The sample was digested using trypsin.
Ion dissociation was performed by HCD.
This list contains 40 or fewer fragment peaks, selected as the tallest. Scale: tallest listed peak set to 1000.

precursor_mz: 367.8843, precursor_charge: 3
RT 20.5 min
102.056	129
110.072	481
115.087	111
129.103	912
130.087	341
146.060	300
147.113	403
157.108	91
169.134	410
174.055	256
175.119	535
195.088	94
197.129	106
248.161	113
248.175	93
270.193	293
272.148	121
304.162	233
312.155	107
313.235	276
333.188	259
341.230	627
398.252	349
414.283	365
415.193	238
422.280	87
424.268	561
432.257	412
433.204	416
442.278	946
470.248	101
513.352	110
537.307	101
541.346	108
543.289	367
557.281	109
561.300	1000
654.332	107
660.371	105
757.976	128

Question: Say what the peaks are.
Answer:
m/z 147.113: y1 +K
m/z 432.257: y3 +ER
m/z 561.300: y4 +E
m/z 660.371: y5 +V
m/z 270.193: b2 +RL
m/z 341.230: b3 +A
m/z 442.278: b4 +T
m/z 541.346: b5 +V
m/z 129.103: y1-H2O
m/z 130.087: y1-NH3
m/z 543.289: y4-H2O
m/z 272.148: y4-H2O++
m/z 424.268: b4-H2O
m/z 313.235: a3
m/z 414.283: a4
m/z 513.352: a5
m/z 415.193: EER internal
m/z 102.056: E immonium

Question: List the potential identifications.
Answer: RLATVEERK
ID confidence: 0.99

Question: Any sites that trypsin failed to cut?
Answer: 2, located after R1 and R8.

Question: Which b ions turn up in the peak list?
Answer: b2, b3, b4 and b5.

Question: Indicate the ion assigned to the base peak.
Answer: m/z 561.300 = y4; the last 4 residues (EERK), charge 1+.

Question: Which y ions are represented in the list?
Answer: y1, y3, y4 and y5.